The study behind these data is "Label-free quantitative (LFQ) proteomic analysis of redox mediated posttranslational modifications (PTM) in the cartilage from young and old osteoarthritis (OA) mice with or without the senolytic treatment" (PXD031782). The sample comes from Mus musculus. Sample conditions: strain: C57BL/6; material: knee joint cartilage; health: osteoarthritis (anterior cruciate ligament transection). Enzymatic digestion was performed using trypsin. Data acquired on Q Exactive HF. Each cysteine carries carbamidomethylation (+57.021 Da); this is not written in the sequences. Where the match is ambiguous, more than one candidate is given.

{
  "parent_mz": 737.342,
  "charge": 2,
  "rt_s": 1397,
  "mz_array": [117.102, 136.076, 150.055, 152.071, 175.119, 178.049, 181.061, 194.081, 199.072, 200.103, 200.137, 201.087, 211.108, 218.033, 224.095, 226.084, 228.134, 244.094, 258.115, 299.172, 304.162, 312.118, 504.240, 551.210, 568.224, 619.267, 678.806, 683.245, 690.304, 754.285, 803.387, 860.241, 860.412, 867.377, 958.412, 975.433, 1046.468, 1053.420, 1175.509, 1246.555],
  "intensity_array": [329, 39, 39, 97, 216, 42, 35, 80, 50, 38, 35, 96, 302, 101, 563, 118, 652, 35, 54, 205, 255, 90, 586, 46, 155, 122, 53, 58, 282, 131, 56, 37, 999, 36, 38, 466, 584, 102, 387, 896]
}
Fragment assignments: 175.119 is y1 | 304.162 is y2 | 504.240 is y4 | 619.267 is y5 | 690.304 is y6 | 803.387 is y7 | 860.412 is y8 | 975.433 is y9 | 1046.468 is y10 | 1175.509 is y11 | 1246.555 is y12 | 228.134 is b2 | 299.172 is b3 | 958.412 is y9-NH3 | 678.806 is y13-H2O(2+) | 211.108 is b2-NH3 | 200.137 is a2 | 200.103 is QA internal | 201.087 is AE internal | 244.094 is ADG internal
Top candidate: VQAEADGLADAEER - 0.99
Chemical formula: C59H96N18O26 | Theoretical neutral mass: 1472.6743 Da | Bonds covered: 11 of 13 | From protein: Myosin-4 (Myh4, Q5SX39) | Order taken from the database: V1-Q2, A11-E12